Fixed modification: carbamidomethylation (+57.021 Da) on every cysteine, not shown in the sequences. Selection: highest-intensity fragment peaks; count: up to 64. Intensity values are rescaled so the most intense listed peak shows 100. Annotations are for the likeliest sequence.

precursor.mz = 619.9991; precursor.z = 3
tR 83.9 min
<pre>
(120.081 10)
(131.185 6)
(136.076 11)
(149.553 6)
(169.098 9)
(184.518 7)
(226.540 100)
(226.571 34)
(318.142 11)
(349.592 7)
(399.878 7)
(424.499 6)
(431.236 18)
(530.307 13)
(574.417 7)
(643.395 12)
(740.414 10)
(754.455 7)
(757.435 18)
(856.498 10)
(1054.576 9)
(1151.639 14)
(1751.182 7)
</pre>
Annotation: [(757.435, "y7"), (431.236, "y4"), (530.307, "y5"), (643.395, "y6"), (740.414, "y7-NH3"), (856.498, "y8")]
Hits:
1. GWKETEASLVNLVNAAR | 0.90
Modified residues: none; Chemical formula: C81H132N24O26; Explained intensity: 24%; Bond coverage: 5 of 16; Observed mass: 1856.975 Da; Order not shown by the fragments: G1-L9, N14-R17

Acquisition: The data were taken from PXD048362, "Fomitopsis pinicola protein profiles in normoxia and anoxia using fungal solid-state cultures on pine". The sample material stems from Fomitopsis pinicola. Proteins run briefly into SDS-PAGE, excised as a single band, trypsin digested; peptides analysed by LC-MS/MS on an Orbitrap (Q-Exactive HF / Exploris 480). Digestion was done with trypsin. MS/MS acquired on Orbitrap Exploris 480.